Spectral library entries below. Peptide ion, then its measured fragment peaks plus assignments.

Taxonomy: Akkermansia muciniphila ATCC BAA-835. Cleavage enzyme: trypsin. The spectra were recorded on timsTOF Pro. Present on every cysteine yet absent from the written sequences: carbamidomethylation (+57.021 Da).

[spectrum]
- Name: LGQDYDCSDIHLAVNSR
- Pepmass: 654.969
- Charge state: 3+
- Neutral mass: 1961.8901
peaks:
- 1962.894 100 "precursor"
- 1944.873 22
- 1849.806 34 "y16"
- 1832.789 6 "y16-NH3"
- 1815.782 2
- 1814.774 2
- 1792.790 25 "y15"
- 1774.771 25 "y15-H2O"
- 1774.764 7
- 1757.761 2
- 1664.727 40 "y14"
- 1646.716 1 "y14-H2O"
- 1549.699 26 "y13"
- 1386.639 29 "y12"
- 1271.613 18 "y11"
- 1111.581 7 "y10"
- 1054.372 1 "b9"
- 1023.552 3
- 1006.358 1
- 917.393 4
- 916.965 3
- 909.526 9 "y8"
- 887.882 3
- 796.440 11 "y7"
- 693.822 16 "y12^2"
- 692.284 2 "b6"
- 665.181 1
- 659.381 15 "y6"
- 653.262 2 "b11^2 13C"
- 652.762 2 "b11^2"
- 579.203 1
- 577.254 2 "b5"
- 549.268 3 "a5"
- 546.298 13 "y5"
- 532.237 2
- 522.177 1 "int(QDYD)"
- 517.237 1
- 505.155 1
- 478.119 1 "int(DCSD)"
- 476.175 1
- 475.262 5 "y4"
- 414.199 8 "b4"
- 394.121 1 "int(DYD)"
- 376.194 2 "y3"
- 301.114 2 "int(GQD)"
- 299.170 5 "b3"
Estimated confidence: 99%